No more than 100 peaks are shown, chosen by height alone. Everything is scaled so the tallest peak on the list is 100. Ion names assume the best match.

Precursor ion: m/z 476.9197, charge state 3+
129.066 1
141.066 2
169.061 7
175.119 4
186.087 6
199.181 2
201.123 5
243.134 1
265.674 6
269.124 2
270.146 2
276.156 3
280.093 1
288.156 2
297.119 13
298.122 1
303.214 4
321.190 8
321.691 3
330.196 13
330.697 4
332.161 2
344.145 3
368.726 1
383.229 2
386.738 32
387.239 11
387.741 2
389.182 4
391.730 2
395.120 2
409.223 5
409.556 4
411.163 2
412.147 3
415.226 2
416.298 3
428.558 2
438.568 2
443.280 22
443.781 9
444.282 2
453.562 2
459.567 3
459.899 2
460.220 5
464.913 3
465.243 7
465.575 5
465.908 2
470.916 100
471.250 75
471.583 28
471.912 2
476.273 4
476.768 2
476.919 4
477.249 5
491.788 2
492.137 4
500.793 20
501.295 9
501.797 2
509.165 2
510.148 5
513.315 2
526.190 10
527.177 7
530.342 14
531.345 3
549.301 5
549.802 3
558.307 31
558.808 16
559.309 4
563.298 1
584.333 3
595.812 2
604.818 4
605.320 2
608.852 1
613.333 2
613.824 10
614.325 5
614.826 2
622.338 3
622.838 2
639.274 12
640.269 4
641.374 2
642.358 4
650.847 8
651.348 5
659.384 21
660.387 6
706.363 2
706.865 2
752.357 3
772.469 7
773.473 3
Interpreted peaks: 175.119: y1; 303.214: y2; 416.298: y3; 530.342: y4; 265.674: y4++; 659.384: y5; 330.196: y5++; 772.469: y6; 386.738: y6++; 443.280: y7++; 500.793: y8++; 558.307: y9++; 622.338: y10++; 415.226: y10+++; 650.847: y11++; 186.087: b2; 513.315: y4-NH3; 641.374: y5-H2O; 642.358: y5-NH3; 321.190: y5-H2O++; 491.788: y8-H2O++; 549.301: y9-H2O++; 613.333: y10-H2O++; 613.824: y10-NH3++; 169.061: b2-NH3; 297.119: b3-NH3; 411.163: b4-H2O; 412.147: b4-NH3; 526.190: b5-H2O; 527.177: b5-NH3; 639.274: b6-H2O; 752.357: b7-H2O; 470.916: prec-H2O+++; 476.919: prec+++; 243.134: internal LE; 344.145: internal DDL; 298.122: b3-NH3 M+1; 321.691: y5-H2O++ M+1; 330.697: y5++ M+1; 387.239: y6++ M+1; 387.741: y6++ M+2; 443.781: y7++ M+1; 444.282: y7++ M+2; 471.250: prec-H2O+++ M+1; 471.583: prec-H2O+++ M+2; 477.249: prec+++ M+1; 501.295: y8++ M+1; 501.797: y8++ M+2; 531.345: y4 M+1; 549.802: y9-H2O++ M+1; 558.808: y9++ M+1; 559.309: y9++ M+2; 614.325: y10-NH3++ M+1; 614.826: y10-NH3++ M+2; 622.838: y10++ M+1; 651.348: y11++ M+1; 660.387: y5 M+1; 773.473: y6 M+1
Matches:
* QGQDDLLENIKR, 99%
Precursor mass error: +0.3 ppm
Matched intensity: 84%
Cleavages seen: 11 of 11
Observed mass: 1427.737 Da
Order not shown by the fragments: none

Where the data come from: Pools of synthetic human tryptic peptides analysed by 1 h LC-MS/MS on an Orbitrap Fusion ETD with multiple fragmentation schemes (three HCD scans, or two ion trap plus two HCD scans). Sample conditions: run type: standard. Peptide fragmentation: HCD. Origin: chemical peptide synthesis.